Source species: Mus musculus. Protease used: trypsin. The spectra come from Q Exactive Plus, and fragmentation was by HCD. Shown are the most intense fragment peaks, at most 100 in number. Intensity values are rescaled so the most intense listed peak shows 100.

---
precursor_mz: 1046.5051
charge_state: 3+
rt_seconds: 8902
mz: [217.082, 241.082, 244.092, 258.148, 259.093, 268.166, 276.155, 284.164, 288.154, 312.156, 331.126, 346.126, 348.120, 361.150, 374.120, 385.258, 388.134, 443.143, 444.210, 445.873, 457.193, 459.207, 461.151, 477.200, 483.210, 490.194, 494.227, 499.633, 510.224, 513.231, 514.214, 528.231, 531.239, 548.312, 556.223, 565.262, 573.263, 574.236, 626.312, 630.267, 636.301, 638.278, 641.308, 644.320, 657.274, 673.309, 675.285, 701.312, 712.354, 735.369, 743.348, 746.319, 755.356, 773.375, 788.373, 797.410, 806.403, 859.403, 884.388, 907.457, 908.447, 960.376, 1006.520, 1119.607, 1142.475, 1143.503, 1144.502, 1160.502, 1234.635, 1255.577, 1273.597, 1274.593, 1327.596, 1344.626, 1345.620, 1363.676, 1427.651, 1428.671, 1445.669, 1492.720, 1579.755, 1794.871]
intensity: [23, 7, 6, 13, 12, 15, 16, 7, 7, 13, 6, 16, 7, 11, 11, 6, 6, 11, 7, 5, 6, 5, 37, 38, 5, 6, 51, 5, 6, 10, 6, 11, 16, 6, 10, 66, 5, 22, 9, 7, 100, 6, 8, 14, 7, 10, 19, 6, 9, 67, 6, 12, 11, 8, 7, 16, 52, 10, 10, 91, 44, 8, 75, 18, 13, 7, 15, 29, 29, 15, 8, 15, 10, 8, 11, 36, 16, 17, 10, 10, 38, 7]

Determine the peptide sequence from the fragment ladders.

The precursor at m/z 1046.5051, charge 3+, has a neutral mass of 3136.493 Da.

y ladder, read from the C-terminal end, beginning with water plus a proton (19.018):
y2 276.155: +257.137 = a gap, perhaps E + K, or R + T
y? 494.227: +218.072 = a gap, perhaps A + M(+15.99), or M + S
y? 565.262: +71.035 = A
y? 636.301: +71.039 = A
y? 735.369: +99.068 = V
y? 806.403: +71.034 = A
y? 907.457: +101.054 = T
y? 1006.520: +99.063 = V
y? 1119.607: +113.087 = L/I
y? 1234.635: +115.028 = D
y? 1363.676: +129.041 = E
y? 1492.720: +129.044 = E
y? 1579.755: +87.035 = S
The last y ion falls 1557.75 short of MH+, which corresponds to an unassigned stretch

b series from the N-terminal end, starting value H+ (1.007):
b? 288.154: +287.147 = a gap, perhaps M + R, or T + W
b? 531.239: +243.085 = a gap, perhaps D + Q, or E + N, or G + W
b? 644.320: +113.081 = L/I
b? 773.375: +129.055 = E
b? 1160.502: +387.127 = an unassigned stretch
b? 1273.597: +113.095 = L/I
b? 1344.626: +71.029 = A
b? 1445.669: +101.043 = T

Joining the ladders at b 1445.669 and y 1579.755: 113.08 = L/I

What the steps support is <287.147><243.085>LE<387.127>LATLSEEDLVTAVAA<218.072><257.137>; they leave the rest open. Leu and Ile weigh the same, so both are written L.

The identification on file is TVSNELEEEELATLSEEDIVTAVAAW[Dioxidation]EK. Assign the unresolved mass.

287.147 = TVS (calculated 287.148)
243.085 = NE (calculated 243.086)
387.127 = EEE (calculated 387.128)
218.072 = W[Dioxidation] (calculated 218.069)
257.137 = EK (calculated 257.138)
Its calculated mass is 3136.482 Da, and the precursor gives 3136.493.

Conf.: very likely
Labelled peaks: y2 = 276.155, y3 = 494.227, y4 = 565.262, y5 = 636.301, y6 = 735.369, y7 = 806.403, y8 = 907.457, y9 = 1006.520, y10 = 1119.607, y11 = 1234.635, y12 = 1363.676, y13 = 1492.720, y14 = 1579.755, b3 = 288.154, b5 = 531.239, b6 = 644.320, b7 = 773.375, b10 = 1160.502, b11 = 1273.597, b12 = 1344.626, b13 = 1445.669, y2-H2O = 258.148, y3-NH3 = 477.200, b5-H2O = 513.231, b5-NH3 = 514.214, b6-H2O = 626.312, b7-H2O = 755.356, b8-H2O = 884.388, b10-H2O = 1142.475, b11-H2O = 1255.577, b12-NH3 = 1327.596, b13-H2O = 1427.651, internal SE = 217.082, internal EE-H2O = 241.082, internal NE = 244.092, internal EE = 259.093, internal SNE = 331.126, internal SEE = 346.126, internal W[Dioxidation]E = 348.120, internal AAW[Dioxidation] = 361.150, internal EED = 374.120, internal EEE = 388.134, internal SNEL = 444.210, internal LSEE = 459.207, internal SEED = 461.151, internal AAW[Dioxidation]E = 490.194, b12 isotope = 1345.620